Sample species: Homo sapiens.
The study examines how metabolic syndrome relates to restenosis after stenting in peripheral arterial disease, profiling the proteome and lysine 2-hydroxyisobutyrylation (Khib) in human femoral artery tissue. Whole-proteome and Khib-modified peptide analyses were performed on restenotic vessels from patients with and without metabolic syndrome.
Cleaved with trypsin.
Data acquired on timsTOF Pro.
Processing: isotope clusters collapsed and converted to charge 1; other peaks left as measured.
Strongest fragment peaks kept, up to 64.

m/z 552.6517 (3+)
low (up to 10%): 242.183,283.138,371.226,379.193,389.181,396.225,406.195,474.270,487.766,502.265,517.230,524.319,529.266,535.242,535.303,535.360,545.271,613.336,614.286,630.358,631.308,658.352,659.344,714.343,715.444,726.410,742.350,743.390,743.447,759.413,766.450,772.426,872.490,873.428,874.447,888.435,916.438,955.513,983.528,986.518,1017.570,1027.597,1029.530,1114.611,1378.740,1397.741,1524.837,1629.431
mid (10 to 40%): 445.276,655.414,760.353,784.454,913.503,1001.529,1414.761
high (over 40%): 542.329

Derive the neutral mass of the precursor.
The expression (m/z − 1.00728) × 3 evaluates to 1654.933 Da.

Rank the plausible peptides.
LKPQYLEELPGQLK
Match confidence: almost certain
Other contenders: none close

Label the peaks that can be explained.
445.276 (y4); 542.329 (y5); 655.414 (y6); 784.454 (y7); 913.503 (y8); 659.344 (y11 2+); 1414.761 (y12); 242.183 (b2); 630.358 (b5); 743.447 (b6); 872.490 (b7); 1001.529 (b8); 1114.611 (b9); 371.226 (y3-NH3); 766.450 (y7-H2O); 1397.741 (y12-NH3); 1524.837 (y13-H2O); 613.336 (b5-NH3); 726.410 (b6-NH3); 983.528 (b8-H2O); 1378.740 (b12-H2O); 715.444 (a6); 283.138 (int. PGQ); 389.181 (int. PQY); 396.225 (int. LPGQ); 406.195 (int. YLE); 502.265 (int. PQYL); 535.242 (int. YLEE); 631.308 (int. PQYLE); 760.353 (int. PQYLEE)

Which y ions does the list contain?
y4, y5, y6, y7, y8, y11 and y12.

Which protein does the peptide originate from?
Glutathione S-transferase Mu 3 (GSTM3, P21266), residues 127 to 140.

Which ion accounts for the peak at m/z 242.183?
The ion at m/z 242.183 is b2, corresponding to the first 2 residues (LK), charge 1+.